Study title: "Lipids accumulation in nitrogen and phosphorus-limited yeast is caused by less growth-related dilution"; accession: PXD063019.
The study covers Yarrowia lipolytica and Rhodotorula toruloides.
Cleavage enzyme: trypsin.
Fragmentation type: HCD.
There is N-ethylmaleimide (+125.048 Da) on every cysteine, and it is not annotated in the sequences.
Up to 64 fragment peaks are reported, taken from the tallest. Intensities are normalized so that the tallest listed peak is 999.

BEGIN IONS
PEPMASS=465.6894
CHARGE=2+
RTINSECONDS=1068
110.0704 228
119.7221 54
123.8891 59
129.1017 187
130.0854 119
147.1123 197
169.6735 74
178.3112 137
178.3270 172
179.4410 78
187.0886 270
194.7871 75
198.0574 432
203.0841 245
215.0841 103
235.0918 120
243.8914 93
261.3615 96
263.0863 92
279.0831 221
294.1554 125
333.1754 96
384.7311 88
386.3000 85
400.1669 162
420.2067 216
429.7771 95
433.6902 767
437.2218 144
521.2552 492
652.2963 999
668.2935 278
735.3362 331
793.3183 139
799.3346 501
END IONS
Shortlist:
  MM[+15.9949]MTSGEK [likely]
  MMM[+15.9949]TSGEK [long shot]
  M[+15.9949]MMTSGEK [long shot]
Observed mass: 929.364 Da
Annotated peaks for the leading candidate:
ion	m/z
y1-18	129.1017
y1-17	130.0854
y1	147.1123
b2-64	215.0841
b2	279.0831
y3	333.1754
y7^2+	400.1669
y4	420.2067
p-64^2+	433.6902
y5	521.2552
y6	652.2963
y7-64	735.3362
y7	799.3346